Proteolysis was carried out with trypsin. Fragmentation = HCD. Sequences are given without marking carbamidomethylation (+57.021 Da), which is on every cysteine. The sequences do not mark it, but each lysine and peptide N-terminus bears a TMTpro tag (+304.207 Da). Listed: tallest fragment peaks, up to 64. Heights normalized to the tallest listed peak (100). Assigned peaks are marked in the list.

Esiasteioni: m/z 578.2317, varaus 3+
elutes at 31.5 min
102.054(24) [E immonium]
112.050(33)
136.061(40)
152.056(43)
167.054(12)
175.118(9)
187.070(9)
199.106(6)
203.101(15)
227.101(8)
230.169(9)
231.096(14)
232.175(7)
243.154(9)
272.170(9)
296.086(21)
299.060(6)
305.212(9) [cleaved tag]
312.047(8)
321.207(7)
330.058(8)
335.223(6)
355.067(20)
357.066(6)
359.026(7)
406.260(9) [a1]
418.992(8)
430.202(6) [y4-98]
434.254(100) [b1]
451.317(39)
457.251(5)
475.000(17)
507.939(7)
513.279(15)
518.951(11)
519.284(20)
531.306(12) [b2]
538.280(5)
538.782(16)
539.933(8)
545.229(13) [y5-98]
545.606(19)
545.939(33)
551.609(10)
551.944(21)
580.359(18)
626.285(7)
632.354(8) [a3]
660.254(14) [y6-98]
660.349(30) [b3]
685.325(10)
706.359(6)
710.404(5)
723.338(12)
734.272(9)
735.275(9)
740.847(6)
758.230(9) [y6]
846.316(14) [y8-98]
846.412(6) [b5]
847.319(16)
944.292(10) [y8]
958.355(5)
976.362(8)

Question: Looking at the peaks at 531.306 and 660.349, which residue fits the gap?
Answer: For a gap of 129.043, the match is glutamate (E), with residue mass 129.043.

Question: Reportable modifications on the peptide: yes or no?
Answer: Modified: yes (phosphorylation on S11).

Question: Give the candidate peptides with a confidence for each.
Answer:
* EPEEGEDDRDS[Phospho]A (near certain)

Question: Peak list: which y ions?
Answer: y6 and y8.